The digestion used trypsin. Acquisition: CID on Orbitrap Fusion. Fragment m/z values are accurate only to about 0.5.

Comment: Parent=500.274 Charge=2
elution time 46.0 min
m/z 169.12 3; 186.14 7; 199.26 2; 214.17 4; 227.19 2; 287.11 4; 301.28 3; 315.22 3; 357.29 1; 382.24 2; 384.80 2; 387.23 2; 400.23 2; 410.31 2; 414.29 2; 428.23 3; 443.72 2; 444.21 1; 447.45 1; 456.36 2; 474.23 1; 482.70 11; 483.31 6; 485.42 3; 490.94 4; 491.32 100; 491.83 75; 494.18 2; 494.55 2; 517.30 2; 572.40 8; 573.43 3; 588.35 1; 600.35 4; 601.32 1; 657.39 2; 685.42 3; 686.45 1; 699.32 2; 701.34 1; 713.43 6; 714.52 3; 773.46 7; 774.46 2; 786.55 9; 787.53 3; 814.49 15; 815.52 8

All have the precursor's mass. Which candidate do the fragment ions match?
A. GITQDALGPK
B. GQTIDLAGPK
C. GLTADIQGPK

Choice B, GQTIDLAGPK. The matched b and y ions number 6 for A, 10 for B and 3 for C.

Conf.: very strong, 99%
Matched peaks: 491.32 prec-18(2+), 814.49 y8, 815.52 y8 13C, 186.14 b2, 713.43 y7, 287.11 b3, 301.28 y3, 485.42 y5, 169.12 b2-17, 714.52 y7 13C, 227.19 y2-17, 400.23 b4